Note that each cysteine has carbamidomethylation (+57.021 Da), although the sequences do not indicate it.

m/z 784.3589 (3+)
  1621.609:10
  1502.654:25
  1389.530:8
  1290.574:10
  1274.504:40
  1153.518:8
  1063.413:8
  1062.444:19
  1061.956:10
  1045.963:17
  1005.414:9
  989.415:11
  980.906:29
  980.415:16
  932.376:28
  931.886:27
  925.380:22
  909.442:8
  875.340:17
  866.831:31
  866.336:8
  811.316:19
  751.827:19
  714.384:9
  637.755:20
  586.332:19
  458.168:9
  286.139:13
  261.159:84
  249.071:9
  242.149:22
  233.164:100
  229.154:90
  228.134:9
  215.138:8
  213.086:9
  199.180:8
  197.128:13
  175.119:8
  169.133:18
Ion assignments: 229.154: y2 +PL, 909.442: y7, 1153.518: y9 +ED, 1290.574: y10 +H, 1502.654: y12 +PD, 751.827: y12²⁺, 925.380: y15²⁺ +TMD, 989.415: y16²⁺ +Q, 1045.963: y17²⁺ +I, 261.159: b2 +LF, 1061.956: b17²⁺, 866.336: y14-NH3²⁺, 980.415: y16-H2O²⁺, 980.906: y16-NH3²⁺, 586.332: b5-NH3, 233.164: a2, 213.086: int(DP), 242.149: int(IQ)
Possible identities:
1. LFIQTMDPDHEDRFDFDPL - 0.90
Monoisotopic mass: 2350.0576 Da
Precursor mass error: -1.2 ppm
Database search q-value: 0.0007
Precursor neutral mass: 2350.055 Da
Order not fixed by the main ion series: L1-F2, T5-D7, P8-D9, E11-D12, R13-D17, P18-L19

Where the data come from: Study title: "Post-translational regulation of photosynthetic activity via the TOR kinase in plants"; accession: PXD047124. organism=Nicotiana benthamiana. The sample: material: leaf; treatment: vehicle (DMSO). Proteins were digested with trypsin. MS2 spectra: HCD, acquired on Q Exactive.